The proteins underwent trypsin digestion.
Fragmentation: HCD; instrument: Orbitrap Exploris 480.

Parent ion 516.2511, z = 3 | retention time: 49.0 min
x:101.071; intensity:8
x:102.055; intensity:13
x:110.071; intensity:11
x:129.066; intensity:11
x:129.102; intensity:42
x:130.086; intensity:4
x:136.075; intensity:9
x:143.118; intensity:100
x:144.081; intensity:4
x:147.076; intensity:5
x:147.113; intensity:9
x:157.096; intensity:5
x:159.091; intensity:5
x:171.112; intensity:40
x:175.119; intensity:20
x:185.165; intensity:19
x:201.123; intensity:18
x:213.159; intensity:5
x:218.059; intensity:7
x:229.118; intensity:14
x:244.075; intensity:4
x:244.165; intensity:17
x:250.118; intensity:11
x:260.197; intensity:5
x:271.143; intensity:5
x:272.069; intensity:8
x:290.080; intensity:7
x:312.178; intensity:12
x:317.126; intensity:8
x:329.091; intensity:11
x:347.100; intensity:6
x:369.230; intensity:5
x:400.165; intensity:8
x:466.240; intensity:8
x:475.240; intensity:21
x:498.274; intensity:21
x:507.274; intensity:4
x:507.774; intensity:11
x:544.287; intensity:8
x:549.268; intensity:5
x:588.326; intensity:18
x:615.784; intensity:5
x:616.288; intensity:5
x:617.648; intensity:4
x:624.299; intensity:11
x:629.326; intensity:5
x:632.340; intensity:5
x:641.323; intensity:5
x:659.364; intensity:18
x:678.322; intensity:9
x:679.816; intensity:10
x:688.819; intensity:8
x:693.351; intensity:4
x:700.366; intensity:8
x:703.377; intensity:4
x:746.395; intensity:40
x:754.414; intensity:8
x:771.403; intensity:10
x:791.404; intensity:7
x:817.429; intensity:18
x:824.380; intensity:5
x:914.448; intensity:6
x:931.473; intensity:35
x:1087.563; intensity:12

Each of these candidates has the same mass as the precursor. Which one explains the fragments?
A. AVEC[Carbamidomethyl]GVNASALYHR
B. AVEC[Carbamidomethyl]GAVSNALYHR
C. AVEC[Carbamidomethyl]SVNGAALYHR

A, that is, AVEC[Carbamidomethyl]GVNASALYHR. Matches among the b and y ions: 14 for A, 10 for B and 10 for C.

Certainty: 99%
Annotation: 102.055: E immonium | 110.071: H immonium | 129.102: int GV-28 | 136.075: Y immonium | 143.118: a2 | 157.096: int GV | 171.112: b2 | 175.119: y1 | 201.123: int VE-28 | 218.059: int C[Carbamidomethyl]G | 229.118: int VE | 272.069: int EC[Carbamidomethyl]-18 | 290.080: int EC[Carbamidomethyl] | 312.178: y2 | 317.126: int C[Carbamidomethyl]GV | 329.091: int EC[Carbamidomethyl]G-18 | 347.100: int EC[Carbamidomethyl]G | 466.240: y8^2+ | 475.240: y3 | 544.287: y10^2+ | 588.326: y4 | 615.784: y11-17^2+ | 616.288: y11-17^2+ iso1 | 624.299: y11^2+ | 659.364: y5 | 679.816: y12-18^2+ | 688.819: y12^2+ | 746.395: y6 | 817.429: y7 | 914.448: y8-17 | 931.473: y8 | 1087.563: y10